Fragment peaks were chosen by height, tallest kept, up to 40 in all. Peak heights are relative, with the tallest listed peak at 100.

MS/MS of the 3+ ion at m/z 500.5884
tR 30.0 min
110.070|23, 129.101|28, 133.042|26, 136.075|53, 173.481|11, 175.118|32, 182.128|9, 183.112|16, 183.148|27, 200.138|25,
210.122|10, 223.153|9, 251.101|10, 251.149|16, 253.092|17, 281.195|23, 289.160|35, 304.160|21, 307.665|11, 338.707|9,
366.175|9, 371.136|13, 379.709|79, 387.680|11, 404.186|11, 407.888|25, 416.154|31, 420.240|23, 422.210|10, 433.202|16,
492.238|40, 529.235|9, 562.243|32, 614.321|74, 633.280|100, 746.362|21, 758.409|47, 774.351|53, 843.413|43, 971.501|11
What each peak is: 175.118 = y1; 304.160 = y2; 433.202 = y3; 562.243 = y4; 633.280 = y5; 746.362 = y6; 843.413 = y7; 422.210 = y7²⁺; 971.501 = y8; 407.888 = y10³⁺; 416.154 = b3; 529.235 = b4; 251.101 = a2; 366.175 = internal DHL; 110.070 = H immonium; 136.075 = Y immonium
Match: YDHLKPIAEEER, probability 99%
Mods: none
Precursor error: +1.2 ppm
Cleavages seen: 10 of 11
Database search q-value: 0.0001
Neutral mass: 1498.743 Da
Residues whose order the peaks leave open: Y1-D2

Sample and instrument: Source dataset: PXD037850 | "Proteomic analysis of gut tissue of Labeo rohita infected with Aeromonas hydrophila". The analysed material came from Labeo rohita. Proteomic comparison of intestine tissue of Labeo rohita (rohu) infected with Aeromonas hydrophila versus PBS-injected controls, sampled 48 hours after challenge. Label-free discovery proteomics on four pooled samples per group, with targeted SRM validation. Conditions of this sample: material: intestine tissue; treatment: vehicle (PBS injection); time: 48 hours post infection. Enzyme: trypsin. Peptides were fragmented with HCD and the spectra were recorded on Orbitrap Fusion.